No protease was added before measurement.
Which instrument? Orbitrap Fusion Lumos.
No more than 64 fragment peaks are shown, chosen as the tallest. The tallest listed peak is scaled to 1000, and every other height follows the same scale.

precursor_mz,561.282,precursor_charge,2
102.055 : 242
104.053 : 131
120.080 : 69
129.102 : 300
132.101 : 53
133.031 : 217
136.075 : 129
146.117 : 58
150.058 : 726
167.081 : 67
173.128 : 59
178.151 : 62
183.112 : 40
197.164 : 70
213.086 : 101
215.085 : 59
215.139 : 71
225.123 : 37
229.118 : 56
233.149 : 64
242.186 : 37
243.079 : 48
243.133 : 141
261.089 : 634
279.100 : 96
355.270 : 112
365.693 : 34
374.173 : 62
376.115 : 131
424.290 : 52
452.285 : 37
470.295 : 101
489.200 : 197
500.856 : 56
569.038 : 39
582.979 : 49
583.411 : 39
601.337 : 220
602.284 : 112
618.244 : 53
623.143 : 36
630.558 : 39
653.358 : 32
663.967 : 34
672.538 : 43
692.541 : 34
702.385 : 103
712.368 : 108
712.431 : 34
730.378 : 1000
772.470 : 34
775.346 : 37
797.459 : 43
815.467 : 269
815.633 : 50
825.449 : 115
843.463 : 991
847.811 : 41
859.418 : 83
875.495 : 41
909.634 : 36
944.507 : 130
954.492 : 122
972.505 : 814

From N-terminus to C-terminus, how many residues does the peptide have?
9 residues in total.

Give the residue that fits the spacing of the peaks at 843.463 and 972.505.
Observed 129.042, residue mass 129.043, matched to glutamate (E).

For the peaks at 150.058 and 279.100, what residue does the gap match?
The spacing of 129.042 matches glutamate (E), whose residue mass is 129.043.

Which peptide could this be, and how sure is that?
KLLDMELEM
Posterior probability: 99%
Not ruled out: none found

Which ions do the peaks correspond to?
b6	730.378
b7	843.463
b8	972.505
y1	150.058
y2-H2O	261.089
a7	815.467
E immonium	102.055
b5	601.337
int LDME	489.200
int EL	243.133
M immonium	104.053
int DME	376.115
a8	944.507
b8-H2O	954.492
b7-H2O	825.449
b3	355.270
b6-H2O	712.368
a6	702.385
b4	470.295
y2	279.100
int EL-CO	215.139
y3-H2O	374.173
int LD	229.118
int EL-H2O	225.123
b2	242.186
b4-H2O	452.285
b6^2	365.693

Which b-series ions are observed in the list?
b2, b3, b4, b5, b6, b7 and b8.

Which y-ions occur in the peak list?
y1 and y2.

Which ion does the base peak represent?
m/z 730.378 corresponds to b6, i.e. the first 6 residues (KLLDME), charge 1+.